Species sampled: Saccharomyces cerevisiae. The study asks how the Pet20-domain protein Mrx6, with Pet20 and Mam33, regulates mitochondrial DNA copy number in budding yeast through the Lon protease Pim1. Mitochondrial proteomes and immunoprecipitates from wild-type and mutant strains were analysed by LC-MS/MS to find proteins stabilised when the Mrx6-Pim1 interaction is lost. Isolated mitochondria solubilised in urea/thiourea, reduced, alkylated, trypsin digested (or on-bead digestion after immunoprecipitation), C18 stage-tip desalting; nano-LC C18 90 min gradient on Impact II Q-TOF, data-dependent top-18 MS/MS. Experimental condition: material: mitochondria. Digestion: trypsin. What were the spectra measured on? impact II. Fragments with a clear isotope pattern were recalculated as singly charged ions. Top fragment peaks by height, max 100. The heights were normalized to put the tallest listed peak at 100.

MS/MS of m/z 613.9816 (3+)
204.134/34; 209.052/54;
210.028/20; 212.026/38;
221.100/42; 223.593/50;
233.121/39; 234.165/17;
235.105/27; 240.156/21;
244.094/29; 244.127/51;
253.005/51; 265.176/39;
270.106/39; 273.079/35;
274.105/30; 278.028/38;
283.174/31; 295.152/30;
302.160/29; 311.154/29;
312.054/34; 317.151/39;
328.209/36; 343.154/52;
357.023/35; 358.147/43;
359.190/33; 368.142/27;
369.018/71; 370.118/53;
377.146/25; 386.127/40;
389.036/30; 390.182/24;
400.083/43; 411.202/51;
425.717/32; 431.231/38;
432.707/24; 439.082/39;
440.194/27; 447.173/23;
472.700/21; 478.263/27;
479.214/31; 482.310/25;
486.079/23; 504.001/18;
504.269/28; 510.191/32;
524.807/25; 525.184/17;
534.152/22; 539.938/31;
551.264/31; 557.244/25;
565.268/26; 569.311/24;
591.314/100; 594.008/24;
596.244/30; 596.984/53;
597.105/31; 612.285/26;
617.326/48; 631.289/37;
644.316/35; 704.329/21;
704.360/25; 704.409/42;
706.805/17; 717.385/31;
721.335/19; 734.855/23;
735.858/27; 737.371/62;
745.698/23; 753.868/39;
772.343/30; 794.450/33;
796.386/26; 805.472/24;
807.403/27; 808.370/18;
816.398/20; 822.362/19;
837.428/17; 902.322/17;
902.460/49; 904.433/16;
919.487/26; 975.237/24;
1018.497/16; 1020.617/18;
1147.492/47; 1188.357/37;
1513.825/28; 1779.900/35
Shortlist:
1. GLGANDFFVNTISELSR: 0.90
Chemical formula: C81H126N22O27; Theoretical neutral mass: 1838.9163 Da; Precursor error: +3.6 ppm; Share of listed intensity explained: 9%; Bonds covered: 4 of 16; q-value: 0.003
Fragment matches:
y4-NH3 2+	244.127
y4	504.269
y5	591.314
b8	822.362
y8-NH3	902.460
b9-NH3	904.433
y8	919.487